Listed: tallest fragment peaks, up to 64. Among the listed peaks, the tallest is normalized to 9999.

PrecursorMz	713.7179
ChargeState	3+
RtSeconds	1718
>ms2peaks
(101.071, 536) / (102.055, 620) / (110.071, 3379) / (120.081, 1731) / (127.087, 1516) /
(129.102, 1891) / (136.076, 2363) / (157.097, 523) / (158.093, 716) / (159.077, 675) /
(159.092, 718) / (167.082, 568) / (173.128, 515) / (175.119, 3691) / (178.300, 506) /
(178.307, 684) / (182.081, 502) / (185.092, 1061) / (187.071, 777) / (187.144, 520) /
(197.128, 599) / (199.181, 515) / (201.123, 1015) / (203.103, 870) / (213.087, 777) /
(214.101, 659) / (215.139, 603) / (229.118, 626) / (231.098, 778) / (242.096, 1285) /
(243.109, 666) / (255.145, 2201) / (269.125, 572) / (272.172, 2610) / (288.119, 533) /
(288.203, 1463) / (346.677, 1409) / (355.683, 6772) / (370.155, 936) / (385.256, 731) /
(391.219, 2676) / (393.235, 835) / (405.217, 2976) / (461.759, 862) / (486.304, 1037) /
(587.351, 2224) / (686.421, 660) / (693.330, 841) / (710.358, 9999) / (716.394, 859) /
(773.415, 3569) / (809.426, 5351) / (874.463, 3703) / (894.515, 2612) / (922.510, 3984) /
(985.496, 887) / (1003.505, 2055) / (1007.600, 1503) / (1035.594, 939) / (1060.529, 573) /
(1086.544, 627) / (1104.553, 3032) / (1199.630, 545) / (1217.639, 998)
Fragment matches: 102.055 (immonium E) | 110.071 (immonium H) | 120.081 (b2-NH3++) | 158.093 (y1-NH3) | 159.077 (internal-TG) | 175.119 (y1) | 185.092 (internal-TT-H2O) | 187.071 (internal-GE) | 187.144 (internal-LT-CO) | 197.128 (internal-LT-H2O) | 203.103 (internal-TT) | 213.087 (internal-TE-H2O) | 215.139 (internal-LT) | 231.098 (internal-TE) | 255.145 (y2-NH3) | 272.172 (y2) | 288.119 (internal-ETG) | 346.677 (b6-H2O++) | 355.683 (b6++) | 385.256 (y3) | 393.235 (b3) | 405.217 (b7++) | 461.759 (b8++) | 486.304 (y4) | 587.351 (y5) | 693.330 (b6-NH3) | 710.358 (b6) | 716.394 (y6) | 773.415 (y7) | 809.426 (b7) | 874.463 (y8) | 894.515 (a8) | 922.510 (b8) | 985.496 (y9-H2O) | 1003.505 (y9) | 1007.600 (a9) | 1035.594 (b9) | 1086.544 (y10-H2O) | 1104.553 (y10) | 1199.630 (y11-H2O) | 1217.639 (y11)
Peptide call: RVHTTDVLLTETGETTLPR
ID confidence: 99%
Mods: none | Molecular formula: C91H155N27O32 | Theoretical neutral mass: 2138.1331 Da | Precursor error: -0.6 ppm | Intensity explained: 79% | Backbone bonds with an ion: 14 of 18 | From protein: Calponin-homology (CH) domain-containing protein (O3P69_019218, A0AAW0SWZ8) | Order not shown by the fragments: R1-H3, T4-D6

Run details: Species sampled: Scylla paramamosain. Label-free proteomics of mud crab gills to study responses to low (5 ppt) and high (33 ppt) salinity compared with 25 ppt control, after 6 hours and 10 days of exposure. Three individuals per group were sampled. The protease here was trypsin. Acquired on Orbitrap Fusion Lumos with HCD.